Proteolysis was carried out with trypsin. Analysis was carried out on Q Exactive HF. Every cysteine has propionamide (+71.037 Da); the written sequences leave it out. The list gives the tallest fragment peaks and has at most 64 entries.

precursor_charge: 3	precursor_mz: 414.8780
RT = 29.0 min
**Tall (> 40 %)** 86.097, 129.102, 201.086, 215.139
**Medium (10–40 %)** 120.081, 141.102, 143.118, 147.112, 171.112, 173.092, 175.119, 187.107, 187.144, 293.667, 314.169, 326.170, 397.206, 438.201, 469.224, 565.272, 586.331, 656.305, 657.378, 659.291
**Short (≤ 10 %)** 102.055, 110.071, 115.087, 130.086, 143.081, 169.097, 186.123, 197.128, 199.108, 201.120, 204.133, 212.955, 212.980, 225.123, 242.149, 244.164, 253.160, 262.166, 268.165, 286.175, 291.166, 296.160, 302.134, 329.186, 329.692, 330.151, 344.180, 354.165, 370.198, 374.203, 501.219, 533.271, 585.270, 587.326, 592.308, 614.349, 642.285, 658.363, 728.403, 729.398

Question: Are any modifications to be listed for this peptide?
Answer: Yes, namely oxidation on M5 and oxidation on M8.

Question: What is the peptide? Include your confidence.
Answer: LKPTM[Oxidation]AFM[Oxidation]SGK - 0.99

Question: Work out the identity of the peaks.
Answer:
imm L/I	86.097
imm F	120.081
y1-H2O	129.102
y1-NH3	130.086
y1	147.112
y2-H2O	186.123
y2-NH3	187.107
y2	204.133
y3	291.166
y8(3+)	302.134
y4-CH4SO	374.203
y4	438.201
y9-CH4SO(2+)	469.224
y9(2+)	501.219
y10-CH4SO(2+)	533.271
y10(2+)	565.272
y5	585.270
b5	587.326
y6-CH4SO	592.308
y6	656.305
b6	658.363